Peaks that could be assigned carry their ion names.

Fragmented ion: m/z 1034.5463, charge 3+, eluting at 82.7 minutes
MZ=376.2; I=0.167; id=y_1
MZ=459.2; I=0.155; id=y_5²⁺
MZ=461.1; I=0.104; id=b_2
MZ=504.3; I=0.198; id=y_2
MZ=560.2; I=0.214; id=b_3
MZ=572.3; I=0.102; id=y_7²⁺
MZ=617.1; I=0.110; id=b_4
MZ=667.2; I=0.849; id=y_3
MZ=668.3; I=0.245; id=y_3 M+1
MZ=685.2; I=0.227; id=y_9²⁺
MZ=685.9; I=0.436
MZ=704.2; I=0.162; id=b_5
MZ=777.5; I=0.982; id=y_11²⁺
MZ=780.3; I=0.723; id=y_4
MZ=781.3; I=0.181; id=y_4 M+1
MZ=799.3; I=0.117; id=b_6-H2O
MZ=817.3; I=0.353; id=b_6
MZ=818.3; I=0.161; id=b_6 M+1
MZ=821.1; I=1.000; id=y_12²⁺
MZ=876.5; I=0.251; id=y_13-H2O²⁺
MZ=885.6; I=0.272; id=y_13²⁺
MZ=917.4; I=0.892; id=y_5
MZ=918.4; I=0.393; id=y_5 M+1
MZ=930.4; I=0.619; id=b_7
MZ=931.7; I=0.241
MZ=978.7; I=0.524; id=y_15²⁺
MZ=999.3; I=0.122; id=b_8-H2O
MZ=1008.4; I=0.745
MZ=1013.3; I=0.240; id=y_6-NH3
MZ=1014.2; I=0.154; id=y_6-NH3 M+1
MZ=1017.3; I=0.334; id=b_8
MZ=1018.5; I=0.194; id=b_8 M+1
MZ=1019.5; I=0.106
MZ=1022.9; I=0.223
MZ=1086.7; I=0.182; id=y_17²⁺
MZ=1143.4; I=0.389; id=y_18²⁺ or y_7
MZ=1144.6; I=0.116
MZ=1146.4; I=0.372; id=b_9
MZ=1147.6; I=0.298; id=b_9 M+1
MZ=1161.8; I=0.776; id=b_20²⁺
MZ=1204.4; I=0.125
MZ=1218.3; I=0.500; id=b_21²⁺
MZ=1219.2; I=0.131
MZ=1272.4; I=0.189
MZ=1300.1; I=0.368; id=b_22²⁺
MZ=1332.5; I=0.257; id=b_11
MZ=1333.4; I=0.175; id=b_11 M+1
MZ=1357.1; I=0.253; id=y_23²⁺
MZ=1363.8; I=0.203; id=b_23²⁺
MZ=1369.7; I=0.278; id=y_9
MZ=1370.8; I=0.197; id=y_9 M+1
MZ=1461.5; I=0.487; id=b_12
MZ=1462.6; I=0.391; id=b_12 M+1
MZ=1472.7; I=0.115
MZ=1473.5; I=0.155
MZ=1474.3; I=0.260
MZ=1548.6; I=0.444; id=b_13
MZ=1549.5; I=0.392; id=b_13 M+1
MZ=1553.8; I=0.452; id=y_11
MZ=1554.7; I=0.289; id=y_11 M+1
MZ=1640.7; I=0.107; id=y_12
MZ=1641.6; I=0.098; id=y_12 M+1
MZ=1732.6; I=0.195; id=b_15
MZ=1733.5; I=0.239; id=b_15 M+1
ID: (+229.16)-C(+57.02)AVGSILSEGEESPSPELIHLYQK(+229.16)
Certainty: 99%
PTMs: a TMT 6/10/11-plex tag on the N-terminus, carbamidomethylation on C1 and a TMT 6/10/11-plex tag on K24
Monoisotopic mass: 3100.6156 Da
Mass error: +0.5 ppm
Bond coverage: 19 of 23
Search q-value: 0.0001
Protein match: Testis-expressed protein 264 homolog (Tex264, E9Q137)
Observed mass: 3100.617 Da
Order not fixed by the main ion series: G10-E11, P14-S15, P16-E17

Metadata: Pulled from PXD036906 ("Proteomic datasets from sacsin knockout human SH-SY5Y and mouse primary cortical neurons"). The sample analysed here came from Mus musculus. Lysates acetone precipitated, reduced, alkylated, trypsin digested, TMT labelled and mixed, high pH reversed-phase fractionated into 24 concatenated fractions; nanoLC C18 on Orbitrap Fusion Lumos in SPS-MS3 mode. The proteins underwent trypsin digestion. Fragment ions were generated by CID. The fragment scans are low resolution (about ±0.5 m/z).